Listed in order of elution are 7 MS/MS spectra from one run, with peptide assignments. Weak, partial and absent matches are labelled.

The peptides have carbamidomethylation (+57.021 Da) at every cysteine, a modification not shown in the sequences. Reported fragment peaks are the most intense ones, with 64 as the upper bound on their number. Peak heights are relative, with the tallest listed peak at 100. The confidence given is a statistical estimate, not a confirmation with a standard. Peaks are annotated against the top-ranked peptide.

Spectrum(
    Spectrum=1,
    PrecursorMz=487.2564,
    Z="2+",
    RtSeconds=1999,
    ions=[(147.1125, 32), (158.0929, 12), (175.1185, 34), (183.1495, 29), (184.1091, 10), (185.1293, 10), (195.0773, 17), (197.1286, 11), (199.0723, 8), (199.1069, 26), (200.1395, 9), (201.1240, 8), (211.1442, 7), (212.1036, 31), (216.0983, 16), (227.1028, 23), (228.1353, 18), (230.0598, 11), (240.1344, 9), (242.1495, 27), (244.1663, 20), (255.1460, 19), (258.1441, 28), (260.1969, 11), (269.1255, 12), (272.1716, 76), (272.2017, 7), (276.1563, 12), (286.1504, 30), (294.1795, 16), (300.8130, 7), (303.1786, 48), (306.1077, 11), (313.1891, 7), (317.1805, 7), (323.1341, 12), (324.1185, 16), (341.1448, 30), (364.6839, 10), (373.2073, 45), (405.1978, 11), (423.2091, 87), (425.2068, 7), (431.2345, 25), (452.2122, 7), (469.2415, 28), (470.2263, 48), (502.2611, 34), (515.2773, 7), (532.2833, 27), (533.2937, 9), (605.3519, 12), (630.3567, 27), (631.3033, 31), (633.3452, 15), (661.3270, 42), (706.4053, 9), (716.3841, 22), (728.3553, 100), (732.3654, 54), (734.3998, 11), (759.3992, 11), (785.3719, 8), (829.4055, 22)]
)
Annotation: 175.1185 is y1 +R, 303.1786 is y3 +GA, 431.2345 is y5 +GA, 532.2833 is y6 +T, 661.3270 is y7 +E, 732.3654 is y8 +A, 242.1495 is b3 +GAL, 313.1891 is b4 +A, 728.3553 is b9, 158.0929 is y1-NH3, 286.1504 is y3-NH3
Shortlist:
1. GALAETGAGAR	80%
2. QLAETQQR	10%
Another precursor seems to contribute: ERHPLTPETEPR, 3+, precursor 487.92. Ions: 272.1716 is y2, 423.2091 is b3, 502.2611 is y4, 631.3033 is y5, 633.3452 is b5, 829.4055 is y7

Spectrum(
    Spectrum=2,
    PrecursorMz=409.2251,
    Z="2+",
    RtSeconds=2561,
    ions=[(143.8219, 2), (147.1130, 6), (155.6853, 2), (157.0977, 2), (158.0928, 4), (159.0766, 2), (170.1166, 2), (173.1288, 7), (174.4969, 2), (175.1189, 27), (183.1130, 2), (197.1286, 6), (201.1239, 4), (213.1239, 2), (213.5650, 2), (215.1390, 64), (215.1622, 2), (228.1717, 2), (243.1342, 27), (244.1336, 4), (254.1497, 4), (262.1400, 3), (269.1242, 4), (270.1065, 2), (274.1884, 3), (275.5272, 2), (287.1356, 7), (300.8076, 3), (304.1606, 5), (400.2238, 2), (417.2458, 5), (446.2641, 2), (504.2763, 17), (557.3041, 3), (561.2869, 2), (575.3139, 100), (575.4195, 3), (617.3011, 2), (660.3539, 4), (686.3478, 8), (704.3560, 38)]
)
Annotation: 175.1189 is y1 +R, 304.1606 is y2 +E, 417.2458 is y3 +I, 504.2763 is y4 +S, 575.3139 is y5 +A, 704.3560 is y6 +E, 243.1342 is b2 +LE, 158.0928 is y1-NH3, 287.1356 is y2-NH3, 557.3041 is y5-H2O, 686.3478 is y6-H2O, 215.1390 is a2, 159.0766 is int AS, 173.1288 is int SI-CO, 183.1130 is int SI-H2O, 201.1239 is int SI
Shortlist:
1. LEASIER	95%
Error: +1.9 ppm; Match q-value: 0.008

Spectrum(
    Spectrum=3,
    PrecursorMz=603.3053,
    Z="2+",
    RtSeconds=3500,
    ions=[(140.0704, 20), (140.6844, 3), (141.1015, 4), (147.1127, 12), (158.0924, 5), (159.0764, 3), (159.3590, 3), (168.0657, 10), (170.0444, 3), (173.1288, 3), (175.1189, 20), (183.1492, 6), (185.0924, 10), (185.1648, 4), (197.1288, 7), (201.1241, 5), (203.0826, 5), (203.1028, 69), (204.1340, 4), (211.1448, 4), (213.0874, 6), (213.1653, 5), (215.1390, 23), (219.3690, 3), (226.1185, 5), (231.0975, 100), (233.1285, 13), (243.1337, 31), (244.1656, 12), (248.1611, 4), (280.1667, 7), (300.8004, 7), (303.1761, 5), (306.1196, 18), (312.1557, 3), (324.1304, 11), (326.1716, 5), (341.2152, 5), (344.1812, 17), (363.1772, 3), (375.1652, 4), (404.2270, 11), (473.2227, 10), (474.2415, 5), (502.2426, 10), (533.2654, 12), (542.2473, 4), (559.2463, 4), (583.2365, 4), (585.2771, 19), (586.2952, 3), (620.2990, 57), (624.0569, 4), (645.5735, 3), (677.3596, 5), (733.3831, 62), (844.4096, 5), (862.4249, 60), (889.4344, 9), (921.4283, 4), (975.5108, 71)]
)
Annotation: 175.1189 is y1 +R, 620.2990 is y4 +ERC, 733.3831 is y5 +I, 862.4249 is y6 +E, 243.1337 is b2 +LE, 344.1812 is b3 +T, 473.2227 is b4 +E, 158.0924 is y1-NH3, 844.4096 is y6-H2O, 326.1716 is b3-H2O, 215.1390 is a2
Shortlist:
1. LETEIERCR	30%

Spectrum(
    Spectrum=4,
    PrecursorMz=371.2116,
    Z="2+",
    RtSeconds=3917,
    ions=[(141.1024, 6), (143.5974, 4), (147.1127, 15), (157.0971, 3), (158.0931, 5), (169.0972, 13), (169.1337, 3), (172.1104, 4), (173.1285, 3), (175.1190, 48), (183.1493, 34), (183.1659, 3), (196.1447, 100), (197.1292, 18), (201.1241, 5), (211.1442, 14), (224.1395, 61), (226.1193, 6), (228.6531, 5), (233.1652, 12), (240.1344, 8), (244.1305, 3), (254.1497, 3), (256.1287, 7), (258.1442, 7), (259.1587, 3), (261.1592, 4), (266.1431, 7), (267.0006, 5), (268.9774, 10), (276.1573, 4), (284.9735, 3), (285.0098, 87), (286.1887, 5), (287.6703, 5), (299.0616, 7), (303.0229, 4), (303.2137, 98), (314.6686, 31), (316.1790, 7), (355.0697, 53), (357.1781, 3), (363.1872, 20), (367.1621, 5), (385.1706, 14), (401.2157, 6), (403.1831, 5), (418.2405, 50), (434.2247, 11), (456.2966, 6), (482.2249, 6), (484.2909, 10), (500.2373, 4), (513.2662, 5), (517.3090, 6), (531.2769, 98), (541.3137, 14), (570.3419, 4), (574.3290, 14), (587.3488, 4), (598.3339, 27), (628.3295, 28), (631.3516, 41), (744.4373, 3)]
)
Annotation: 147.1127 is y1 +K, 276.1573 is y2 +E, 363.1872 is y3 +S, 434.2247 is y4 +A, 531.2769 is y5 +P, 266.1431 is y5++, 628.3295 is y6 +P, 314.6686 is y6++, 211.1442 is b2 +LP, 258.1442 is y2-H2O, 513.2662 is y5-H2O, 183.1493 is a2, 256.1287 is int PAS, 385.1706 is int PASE, 482.2249 is int PPASE
Shortlist:
1. LPPASEK	95%
Error: +2.4 ppm; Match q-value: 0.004

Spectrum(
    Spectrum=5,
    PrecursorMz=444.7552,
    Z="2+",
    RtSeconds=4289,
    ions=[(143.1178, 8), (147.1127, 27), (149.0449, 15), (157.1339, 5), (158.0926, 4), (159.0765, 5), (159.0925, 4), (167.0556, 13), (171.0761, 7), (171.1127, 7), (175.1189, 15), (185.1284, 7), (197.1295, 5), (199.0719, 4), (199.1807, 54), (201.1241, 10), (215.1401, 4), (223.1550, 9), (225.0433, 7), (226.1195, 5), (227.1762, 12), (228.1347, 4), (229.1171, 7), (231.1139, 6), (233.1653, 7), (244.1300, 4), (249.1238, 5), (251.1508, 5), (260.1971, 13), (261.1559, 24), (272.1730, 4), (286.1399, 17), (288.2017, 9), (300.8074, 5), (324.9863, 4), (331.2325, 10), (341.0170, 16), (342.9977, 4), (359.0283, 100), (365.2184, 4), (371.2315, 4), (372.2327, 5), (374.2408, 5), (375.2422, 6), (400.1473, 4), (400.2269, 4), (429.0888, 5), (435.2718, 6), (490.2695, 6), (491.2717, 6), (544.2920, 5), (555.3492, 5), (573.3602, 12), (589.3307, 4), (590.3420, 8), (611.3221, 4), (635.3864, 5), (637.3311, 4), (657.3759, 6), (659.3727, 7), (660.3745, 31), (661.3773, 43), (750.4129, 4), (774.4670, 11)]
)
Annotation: 147.1127 is y1 +K, 260.1971 is y2 +I, 331.2325 is y3 +A, 185.1284 is b2 +AI, 157.1339 is a2
Shortlist:
1. AIGRCAIK	45%

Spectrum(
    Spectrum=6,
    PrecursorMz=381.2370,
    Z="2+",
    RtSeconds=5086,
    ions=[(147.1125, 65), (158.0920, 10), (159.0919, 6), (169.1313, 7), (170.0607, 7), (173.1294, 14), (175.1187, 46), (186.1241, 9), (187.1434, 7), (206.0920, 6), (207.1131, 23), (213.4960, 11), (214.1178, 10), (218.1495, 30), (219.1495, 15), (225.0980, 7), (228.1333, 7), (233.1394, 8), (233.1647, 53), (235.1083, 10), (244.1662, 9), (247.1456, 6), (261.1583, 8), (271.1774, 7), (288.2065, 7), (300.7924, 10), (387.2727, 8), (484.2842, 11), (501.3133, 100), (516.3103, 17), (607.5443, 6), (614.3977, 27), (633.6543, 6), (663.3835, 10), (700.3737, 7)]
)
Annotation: 175.1187 is y1 +R, 288.2065 is y2 +L, 387.2727 is y3 +V, 501.3133 is y5 +GG, 261.1583 is b2 +LF, 158.0920 is y1-NH3, 271.1774 is y2-NH3, 484.2842 is y5-NH3, 233.1647 is a2, 214.1178 is int GGV
Shortlist:
1. LFGGVLR	35%
2. FIAAALR	15%

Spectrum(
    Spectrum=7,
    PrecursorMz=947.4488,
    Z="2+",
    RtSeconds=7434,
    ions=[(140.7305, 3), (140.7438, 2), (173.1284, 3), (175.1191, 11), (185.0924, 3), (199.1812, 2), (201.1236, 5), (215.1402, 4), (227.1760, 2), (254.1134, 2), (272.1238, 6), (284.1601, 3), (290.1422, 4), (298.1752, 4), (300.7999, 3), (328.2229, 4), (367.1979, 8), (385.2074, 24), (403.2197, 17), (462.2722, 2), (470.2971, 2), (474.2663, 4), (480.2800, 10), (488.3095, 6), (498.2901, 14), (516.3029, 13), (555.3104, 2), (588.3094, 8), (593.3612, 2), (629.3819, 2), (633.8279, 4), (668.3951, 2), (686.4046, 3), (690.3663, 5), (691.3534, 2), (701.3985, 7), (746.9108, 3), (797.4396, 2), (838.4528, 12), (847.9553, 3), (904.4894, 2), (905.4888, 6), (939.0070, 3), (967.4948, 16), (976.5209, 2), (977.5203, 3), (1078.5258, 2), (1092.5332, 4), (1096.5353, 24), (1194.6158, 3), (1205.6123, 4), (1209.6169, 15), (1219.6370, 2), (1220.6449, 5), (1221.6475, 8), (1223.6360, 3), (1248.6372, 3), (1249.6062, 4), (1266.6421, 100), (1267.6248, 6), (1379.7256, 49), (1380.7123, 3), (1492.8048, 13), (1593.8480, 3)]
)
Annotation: nothing assigned
Shortlist: not identified
Part of the spectrum fits: ISTTLIGLEEHLNALDR, 2+, precursor 948.02. Ions: 175.1191 is y1, 201.1236 is b2, 403.2197 is b4, 474.2663 is y4, 516.3029 is b5, 588.3094 is y5, 686.4046 is b7, 701.3985 is y6, 838.4528 is y7, 967.4948 is y8, 1096.5353 is y9, 1209.6169 is y10, 1266.6421 is y11, 1379.7256 is y12, 1492.8048 is b14

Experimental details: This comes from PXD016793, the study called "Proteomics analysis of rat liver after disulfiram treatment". Sample: Rattus norvegicus. The study asks how long-term dietary disulfiram changes the liver proteome in relation to its anti-obesity effects. Male Sprague-Dawley rats were fed standard diet alone or supplemented with a low or high dose of disulfiram for 12 weeks (8 per group). Livers were analysed by label-free proteomics. Conditions of this sample: strain: Sprague-Dawley; material: liver; treatment: none (standard diet alone); dose: 0 mg/kg body weight; medium: standard diet; time: 12 weeks. The proteins were cleaved with trypsin. Spectra from Q Exactive, fragmentation method HCD.